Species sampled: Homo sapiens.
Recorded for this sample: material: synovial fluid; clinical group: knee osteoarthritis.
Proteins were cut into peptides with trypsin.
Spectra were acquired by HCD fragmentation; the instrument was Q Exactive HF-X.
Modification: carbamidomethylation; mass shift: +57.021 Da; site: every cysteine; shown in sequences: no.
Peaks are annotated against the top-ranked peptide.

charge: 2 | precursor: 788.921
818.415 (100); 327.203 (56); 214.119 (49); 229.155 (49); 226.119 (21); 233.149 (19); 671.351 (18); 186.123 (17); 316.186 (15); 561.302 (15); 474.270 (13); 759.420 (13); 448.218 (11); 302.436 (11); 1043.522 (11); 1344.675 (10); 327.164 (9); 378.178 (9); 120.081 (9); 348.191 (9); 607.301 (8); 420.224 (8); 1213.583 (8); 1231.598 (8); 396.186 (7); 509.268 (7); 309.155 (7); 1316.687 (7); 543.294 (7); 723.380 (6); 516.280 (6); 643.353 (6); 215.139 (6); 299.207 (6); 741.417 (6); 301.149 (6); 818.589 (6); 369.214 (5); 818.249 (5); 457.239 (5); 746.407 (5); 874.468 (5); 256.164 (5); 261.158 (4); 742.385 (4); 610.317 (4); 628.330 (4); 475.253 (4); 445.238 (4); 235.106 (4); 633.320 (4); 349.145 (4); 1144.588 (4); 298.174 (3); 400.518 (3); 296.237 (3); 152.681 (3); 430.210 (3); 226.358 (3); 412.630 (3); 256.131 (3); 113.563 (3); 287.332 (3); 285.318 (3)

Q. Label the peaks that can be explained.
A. 233.149 y(2) +TL | 759.420 y(7) | 671.351 b(6) | 818.415 b(7) +F | 1043.522 b(9) +PQ | 1144.588 b(10) +T | 1231.598 b(11) +S | 1344.675 b(12) +L | 723.380 b(13)++ +T | 215.139 y(2)-H2O | 741.417 y(7)-H2O | 742.385 y(7)-NH3 | 1213.583 b(11)-H2O | 607.301 b(11)-H2O++ | 643.353 a(6) | 1316.687 a(12) | 309.155 PQT-H2O internal | 327.164 PQT internal | 628.330 PQTSLT internal | 120.081 F immonium

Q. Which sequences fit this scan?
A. RDTANLFPQTSLTL (99%)

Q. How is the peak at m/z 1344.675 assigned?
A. You are looking at b(12) at m/z 1344.675, which corresponds to the first 12 residues (RDTANLFPQTSL), charge 1+.

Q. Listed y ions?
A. y2 and y7.